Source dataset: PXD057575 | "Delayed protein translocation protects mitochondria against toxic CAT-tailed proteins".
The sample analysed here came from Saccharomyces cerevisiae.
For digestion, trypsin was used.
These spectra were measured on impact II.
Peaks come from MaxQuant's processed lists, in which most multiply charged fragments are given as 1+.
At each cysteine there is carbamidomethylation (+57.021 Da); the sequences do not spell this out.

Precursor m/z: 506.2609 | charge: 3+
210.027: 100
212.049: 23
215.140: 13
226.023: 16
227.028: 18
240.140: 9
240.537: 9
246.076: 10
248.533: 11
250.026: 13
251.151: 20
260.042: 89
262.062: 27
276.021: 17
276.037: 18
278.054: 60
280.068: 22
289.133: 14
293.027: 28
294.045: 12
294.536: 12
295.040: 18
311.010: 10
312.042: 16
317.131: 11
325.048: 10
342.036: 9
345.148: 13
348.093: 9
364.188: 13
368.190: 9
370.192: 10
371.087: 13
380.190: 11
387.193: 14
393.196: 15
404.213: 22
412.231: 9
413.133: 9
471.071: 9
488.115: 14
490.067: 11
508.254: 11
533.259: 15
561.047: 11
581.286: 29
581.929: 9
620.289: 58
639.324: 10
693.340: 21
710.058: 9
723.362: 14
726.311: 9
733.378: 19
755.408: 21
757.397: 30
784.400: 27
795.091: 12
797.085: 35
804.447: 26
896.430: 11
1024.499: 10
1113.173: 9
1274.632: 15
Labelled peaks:
215.140 a2
364.188 internal-YIS
380.190 internal-ELH
387.193 y3-NH3
404.213 y3
508.254 internal-ELHQ
533.259 y4
581.286 y9++
620.289 y5
693.340 y11-H2O++
733.378 y6
784.400 b6
896.430 y7
1024.499 y8
1274.632 y10
Proposed sequence: LELHQYISEQEK
Confidence: confident, 99%
Modifications: none
Molecular formula: C67H105N17O23
Precursor mass error: +2.6 ppm
Backbone bonds with an ion: 8 of 11
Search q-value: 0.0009
From protein: Large ribosomal subunit protein bL27m (MRP7, P12687)
Position in protein: 264-275
Taxon: Saccharomyces cerevisiae
Measured neutral mass: 1515.761 Da